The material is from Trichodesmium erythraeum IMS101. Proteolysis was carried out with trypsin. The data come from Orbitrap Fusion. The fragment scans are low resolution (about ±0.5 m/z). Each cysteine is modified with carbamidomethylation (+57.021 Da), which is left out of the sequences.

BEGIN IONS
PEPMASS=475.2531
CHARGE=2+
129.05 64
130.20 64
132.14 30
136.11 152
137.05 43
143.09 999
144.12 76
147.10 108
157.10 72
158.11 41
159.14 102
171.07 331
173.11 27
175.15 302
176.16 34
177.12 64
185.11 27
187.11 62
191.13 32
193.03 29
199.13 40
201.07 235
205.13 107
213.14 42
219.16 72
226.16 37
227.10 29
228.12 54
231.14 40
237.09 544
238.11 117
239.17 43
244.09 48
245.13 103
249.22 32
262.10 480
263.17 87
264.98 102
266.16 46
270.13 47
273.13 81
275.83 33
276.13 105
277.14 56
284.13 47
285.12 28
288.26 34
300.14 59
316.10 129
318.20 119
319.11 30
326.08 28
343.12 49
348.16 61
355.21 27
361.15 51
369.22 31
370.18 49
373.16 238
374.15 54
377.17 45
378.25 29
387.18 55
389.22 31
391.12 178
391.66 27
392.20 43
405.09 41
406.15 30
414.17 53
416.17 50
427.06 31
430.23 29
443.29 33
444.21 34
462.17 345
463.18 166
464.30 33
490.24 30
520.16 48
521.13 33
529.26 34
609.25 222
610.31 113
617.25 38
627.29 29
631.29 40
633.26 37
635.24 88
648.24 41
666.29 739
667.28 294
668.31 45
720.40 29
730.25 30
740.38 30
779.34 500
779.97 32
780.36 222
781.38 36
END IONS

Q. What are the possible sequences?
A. GILGFAEDK (confidence 0.99)

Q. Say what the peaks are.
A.
a2 143.09
y6 666.29
y7 779.34
y2 262.10
y4 462.17
b2 171.07
y6 M+1 667.28
y3-H2O 373.16
y5 609.25
y3 391.12
y5 M+1 610.31
y1 147.10
y2-NH3 245.13
y1-H2O 129.05
y2-H2O 244.09
b3 284.13
y6-H2O 648.24
y4-H2O 444.21